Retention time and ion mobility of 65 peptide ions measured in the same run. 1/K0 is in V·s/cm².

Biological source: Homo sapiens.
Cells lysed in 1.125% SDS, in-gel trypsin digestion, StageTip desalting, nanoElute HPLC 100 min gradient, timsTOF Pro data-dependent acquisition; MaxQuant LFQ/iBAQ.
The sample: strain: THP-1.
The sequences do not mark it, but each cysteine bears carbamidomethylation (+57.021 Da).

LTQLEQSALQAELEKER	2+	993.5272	55.8	1.262
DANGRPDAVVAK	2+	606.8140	8.3	0.929
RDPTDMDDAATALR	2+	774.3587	32.7	1.008
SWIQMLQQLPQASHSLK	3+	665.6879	81.5	0.961
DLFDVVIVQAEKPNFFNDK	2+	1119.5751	88.6	1.335
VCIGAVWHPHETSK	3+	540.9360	29.3	0.859
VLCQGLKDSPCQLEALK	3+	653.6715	48.8	0.856
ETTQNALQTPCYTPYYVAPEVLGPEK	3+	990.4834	77.7	1.015
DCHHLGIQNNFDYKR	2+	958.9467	25.4	1.125
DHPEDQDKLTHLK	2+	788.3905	9.6	1.031
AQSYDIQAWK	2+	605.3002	42.5	0.896
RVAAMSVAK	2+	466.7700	7.4	0.822
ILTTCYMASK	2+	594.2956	30.5	0.894
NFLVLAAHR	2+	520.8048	38.8	0.892
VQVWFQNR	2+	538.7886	42.8	0.868
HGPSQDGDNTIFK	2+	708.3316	15.1	0.970
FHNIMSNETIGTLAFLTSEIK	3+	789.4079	87.5	1.038
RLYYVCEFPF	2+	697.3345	80.1	0.991
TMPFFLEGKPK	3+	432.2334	53.4	0.756
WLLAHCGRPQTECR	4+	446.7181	21.2	0.816
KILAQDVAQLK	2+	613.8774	30.6	0.950
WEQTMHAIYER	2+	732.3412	33.6	0.997
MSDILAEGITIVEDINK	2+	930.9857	93.2	1.115
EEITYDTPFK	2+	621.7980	48.8	0.933
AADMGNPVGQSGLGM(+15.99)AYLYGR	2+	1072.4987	65.2	1.181
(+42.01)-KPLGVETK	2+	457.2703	23.1	0.809
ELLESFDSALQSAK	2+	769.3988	45.4	1.031
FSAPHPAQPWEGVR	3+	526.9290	42.8	0.729
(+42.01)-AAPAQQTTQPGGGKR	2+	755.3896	8.2	1.009
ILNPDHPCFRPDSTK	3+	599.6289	25.3	0.819
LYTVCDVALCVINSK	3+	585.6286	82.3	0.851
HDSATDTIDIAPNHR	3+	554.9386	18.4	0.871
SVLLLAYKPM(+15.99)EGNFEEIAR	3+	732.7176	72.1	0.923
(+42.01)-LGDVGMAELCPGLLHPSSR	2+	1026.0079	76.4	1.235
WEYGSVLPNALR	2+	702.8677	71.3	0.978
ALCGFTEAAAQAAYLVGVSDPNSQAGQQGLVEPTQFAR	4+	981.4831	89.3	1.118
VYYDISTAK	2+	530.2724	27.9	0.860
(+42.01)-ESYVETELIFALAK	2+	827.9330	92.4	1.118
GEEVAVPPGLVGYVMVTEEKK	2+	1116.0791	77.5	1.408
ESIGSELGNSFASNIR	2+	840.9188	66.3	1.058
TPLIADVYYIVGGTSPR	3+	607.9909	87.4	0.895
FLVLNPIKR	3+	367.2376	47.4	0.722
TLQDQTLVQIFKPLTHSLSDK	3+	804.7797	81.7	1.025
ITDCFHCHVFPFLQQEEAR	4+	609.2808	66.7	0.801
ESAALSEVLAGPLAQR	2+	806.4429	73.6	1.060
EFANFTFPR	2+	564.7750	65.9	0.877
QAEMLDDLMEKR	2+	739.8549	51.3	1.053
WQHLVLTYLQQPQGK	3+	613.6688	63.3	0.838
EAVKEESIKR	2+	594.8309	5.9	0.884
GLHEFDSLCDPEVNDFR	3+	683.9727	64.3	0.854
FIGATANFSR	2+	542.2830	36.0	0.878
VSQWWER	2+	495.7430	38.1	0.819
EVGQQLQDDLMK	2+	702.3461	49.3	0.985
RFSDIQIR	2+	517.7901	23.2	0.879
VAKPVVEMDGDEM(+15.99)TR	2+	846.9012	31.5	1.059
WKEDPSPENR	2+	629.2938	8.9	0.904
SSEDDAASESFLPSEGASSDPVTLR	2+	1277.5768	68.5	1.293
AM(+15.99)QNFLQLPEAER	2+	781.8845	60.3	1.009
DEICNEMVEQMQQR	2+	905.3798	57.0	1.065
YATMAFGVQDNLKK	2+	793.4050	42.4	1.113
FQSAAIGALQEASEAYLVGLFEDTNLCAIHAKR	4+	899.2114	93.7	1.058
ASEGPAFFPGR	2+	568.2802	42.2	0.874
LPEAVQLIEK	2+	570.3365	57.5	0.895
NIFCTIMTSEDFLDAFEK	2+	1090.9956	94.2	1.223
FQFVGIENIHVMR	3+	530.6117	72.1	0.850